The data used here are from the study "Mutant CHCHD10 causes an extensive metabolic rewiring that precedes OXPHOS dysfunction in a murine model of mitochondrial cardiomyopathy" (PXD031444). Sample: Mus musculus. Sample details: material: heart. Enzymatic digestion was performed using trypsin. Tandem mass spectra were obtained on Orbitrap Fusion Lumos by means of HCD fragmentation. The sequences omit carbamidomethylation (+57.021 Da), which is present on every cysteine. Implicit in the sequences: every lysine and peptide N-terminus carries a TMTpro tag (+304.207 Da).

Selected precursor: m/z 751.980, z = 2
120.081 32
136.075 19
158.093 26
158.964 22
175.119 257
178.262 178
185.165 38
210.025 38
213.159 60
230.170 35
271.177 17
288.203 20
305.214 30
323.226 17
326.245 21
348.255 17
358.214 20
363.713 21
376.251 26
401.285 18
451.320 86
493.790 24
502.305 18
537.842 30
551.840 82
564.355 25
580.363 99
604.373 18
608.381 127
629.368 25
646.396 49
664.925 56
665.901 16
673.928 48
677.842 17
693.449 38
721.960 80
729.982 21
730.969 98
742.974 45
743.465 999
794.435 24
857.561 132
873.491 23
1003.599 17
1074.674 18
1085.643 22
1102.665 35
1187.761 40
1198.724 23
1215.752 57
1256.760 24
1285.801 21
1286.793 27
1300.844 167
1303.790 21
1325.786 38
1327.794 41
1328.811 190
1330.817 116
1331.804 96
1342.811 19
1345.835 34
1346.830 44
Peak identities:
175.12 y1 +R
288.20 y2 +I
401.29 y3 +L
857.56 y7
564.36 y9++ +NR
376.25 b1 +A
646.40 b3 +NR
1003.60 b6 +PFL
502.31 b6++
1102.67 b7 +V
551.84 b7++
1215.75 b8 +L
608.38 b8++
664.93 b9++ +I
158.09 y1-NH3
271.18 y2-NH3
629.37 b3-NH3
873.49 b5-NH3
493.79 b6-NH3++
1085.64 b7-NH3
1198.72 b8-NH3
348.26 a1
1074.67 a7
1187.76 a8
742.97 p-H2O++
743.47 p-NH3++
185.17 int LV-CO
213.16 int LV
326.25 int LVL
358.21 int PFL
120.08 F immonium
305.21 whole tag
Candidates, best first:
- ANRPFLVLIR (prob. 99%)
Modifications: only the fixed ones
Chemical formula: C64[13C]7H120N18[15N]2O15
Cleavages seen: 6 of 9
Protein: Antithrombin-III (Serpinc1, P32261)
Location: 437-446
Measured neutral mass: 1501.945 Da